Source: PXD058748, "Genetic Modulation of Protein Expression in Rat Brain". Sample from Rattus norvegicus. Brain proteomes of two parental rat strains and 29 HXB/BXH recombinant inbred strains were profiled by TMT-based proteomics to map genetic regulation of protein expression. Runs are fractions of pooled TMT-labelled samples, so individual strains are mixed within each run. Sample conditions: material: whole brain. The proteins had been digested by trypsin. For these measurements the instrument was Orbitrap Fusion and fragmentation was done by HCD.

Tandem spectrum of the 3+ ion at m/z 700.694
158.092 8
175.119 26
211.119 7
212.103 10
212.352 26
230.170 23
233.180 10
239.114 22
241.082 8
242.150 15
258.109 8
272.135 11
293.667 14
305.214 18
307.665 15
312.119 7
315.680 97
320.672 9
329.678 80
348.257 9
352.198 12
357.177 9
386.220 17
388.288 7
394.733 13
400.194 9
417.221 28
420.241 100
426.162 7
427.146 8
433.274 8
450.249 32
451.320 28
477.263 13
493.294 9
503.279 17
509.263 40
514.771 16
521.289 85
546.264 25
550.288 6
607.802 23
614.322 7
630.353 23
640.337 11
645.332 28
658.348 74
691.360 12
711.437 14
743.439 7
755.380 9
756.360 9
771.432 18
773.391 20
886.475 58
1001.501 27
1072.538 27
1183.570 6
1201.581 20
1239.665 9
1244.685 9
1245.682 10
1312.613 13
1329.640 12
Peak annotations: 420.241 b1, 521.289 b2, 329.678 b3++, 658.348 b3, 886.475 y7, 450.249 b5++, 417.221 y3, 645.332 y5, 1072.538 y9, 1001.501 y8, 175.119 y1, 546.264 y4, 630.353 a3, 607.802 b8++, 239.114 TH internal, 1201.581 y10, 773.391 y6, 771.432 b4, 305.214 intact tag, 386.220 b4++, 503.279 b2-H2O, 514.771 b6++, 242.150 LQ internal, 1312.613 y11-NH3, 352.198 THL internal, 1329.640 y11, 272.135 y2-NH3, 640.337 b3-H2O, 493.294 a2, 756.360 y6-NH3, 357.177 DLQ internal, 320.672 b3-H2O++, 400.194 y3-NH3, 755.380 y6-H2O, 258.109 QE internal, 158.092 y1-NH3, 211.119 TH-CO internal, 743.439 a4, 550.288 b7++, 1183.570 y10-H2O
Candidate: [+304.2071]-DTHLQEADLQVEQNR
Certainty: firm, 99%
Modifications: a TMTpro tag on the N-terminus
Calculated mass: 2099.0568 Da
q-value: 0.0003
Protein: Rho GTPase-activating protein 10 (Arhgap10, A6IYL0)
Position in protein: 157-171
Order not shown by the fragments: Q13-N14